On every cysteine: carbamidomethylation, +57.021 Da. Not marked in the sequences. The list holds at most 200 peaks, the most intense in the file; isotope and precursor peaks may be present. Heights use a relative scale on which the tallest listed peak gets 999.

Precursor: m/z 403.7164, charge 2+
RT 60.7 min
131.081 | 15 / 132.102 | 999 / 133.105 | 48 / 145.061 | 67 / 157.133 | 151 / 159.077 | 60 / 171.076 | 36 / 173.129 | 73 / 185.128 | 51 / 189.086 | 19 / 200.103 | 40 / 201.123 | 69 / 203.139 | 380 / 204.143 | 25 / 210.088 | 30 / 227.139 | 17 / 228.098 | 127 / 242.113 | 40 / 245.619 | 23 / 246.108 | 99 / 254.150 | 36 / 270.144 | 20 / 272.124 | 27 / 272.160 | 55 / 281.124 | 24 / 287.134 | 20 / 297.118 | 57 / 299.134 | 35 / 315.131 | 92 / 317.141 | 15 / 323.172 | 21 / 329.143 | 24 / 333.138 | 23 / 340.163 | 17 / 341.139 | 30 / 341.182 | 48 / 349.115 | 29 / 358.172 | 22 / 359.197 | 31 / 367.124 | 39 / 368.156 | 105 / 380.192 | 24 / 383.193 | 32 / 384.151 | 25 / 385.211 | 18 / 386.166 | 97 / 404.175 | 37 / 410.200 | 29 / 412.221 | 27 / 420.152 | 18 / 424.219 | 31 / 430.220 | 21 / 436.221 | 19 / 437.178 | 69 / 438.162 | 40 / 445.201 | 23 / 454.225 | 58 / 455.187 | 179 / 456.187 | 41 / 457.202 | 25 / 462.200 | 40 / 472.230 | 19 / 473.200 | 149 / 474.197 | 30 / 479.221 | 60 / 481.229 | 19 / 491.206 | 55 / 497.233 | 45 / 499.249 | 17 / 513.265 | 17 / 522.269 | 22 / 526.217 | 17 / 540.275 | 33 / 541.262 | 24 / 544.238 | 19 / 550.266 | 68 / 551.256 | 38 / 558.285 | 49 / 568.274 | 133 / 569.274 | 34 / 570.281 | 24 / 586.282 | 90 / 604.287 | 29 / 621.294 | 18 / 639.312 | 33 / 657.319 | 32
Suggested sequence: SGTSASLAI
Posterior probability: 0.99
Modified residues: none | Monoisotopic mass: 805.4181 Da | Mass error: +0.1 ppm | Cleavages seen: 6 of 8 | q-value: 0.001 | Observed mass: 805.418 Da | Termini: one end was not made by the enzyme | Stretches of unproven order: S1-G2, A5-S6
Fragment ions: 131.081 internal GT-CO, 132.102 y1, 133.105 y1 iso1, 145.061 b2, 159.077 internal GT, 171.076 internal TS-H2O, 173.129 internal SL-CO, 185.128 y2-H2O, 189.086 internal TS, 201.123 internal SL, 203.139 y2, 204.143 y2 iso1, 228.098 b3-H2O, 246.108 b3, 254.150 internal ASL-H2O, 272.160 internal ASL, 315.131 b4-H2O, 333.138 b4, 386.166 b5-H2O, 473.200 b6-H2O, 491.206 b6, 586.282 b7-H2O, 604.287 b7, 657.319 b8-H2O

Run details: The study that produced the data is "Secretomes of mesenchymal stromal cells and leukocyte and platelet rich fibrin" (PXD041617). Organism(s): Homo sapiens. Conditions of this sample: material: L-PRF conditioned medium; extract: conditioned medium, 3 kDa ultrafiltration. Proteolytic enzyme: trypsin. Data were collected with HCD fragmentation on LTQ Orbitrap Elite.